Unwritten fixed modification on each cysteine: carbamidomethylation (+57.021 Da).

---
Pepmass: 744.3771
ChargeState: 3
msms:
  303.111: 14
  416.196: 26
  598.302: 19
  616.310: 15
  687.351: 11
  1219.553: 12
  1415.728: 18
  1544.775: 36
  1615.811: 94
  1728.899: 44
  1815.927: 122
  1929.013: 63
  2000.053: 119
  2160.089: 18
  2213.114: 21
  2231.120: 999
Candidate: ACALSIAESCRPGDK[+72.0211]VPSIK (0.35)
Measured neutral mass: 2230.109 Da
Assignments: 1415.728: y12; 1544.775: y13 +E; 1615.811: y14 +A; 1728.899: y15 +I; 1815.927: y16 +S; 1929.013: y17 +L; 2000.053: y18 +A; 2160.089: y19 +C; 303.111: b3 +ACA; 416.196: b4 +L; 616.310: b6 +SI; 687.351: b7 +A; 1219.553: b11; 598.302: b6-18; 2231.120: parent

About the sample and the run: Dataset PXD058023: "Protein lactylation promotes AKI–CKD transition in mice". Taxonomy: Mus musculus. Recorded for this sample: material: kidney. enzyme=trypsin. Data acquired on timsTOF Pro. These are deconvoluted peaks, so an ion of higher charge, the precursor included, can appear at its 1+ m/z.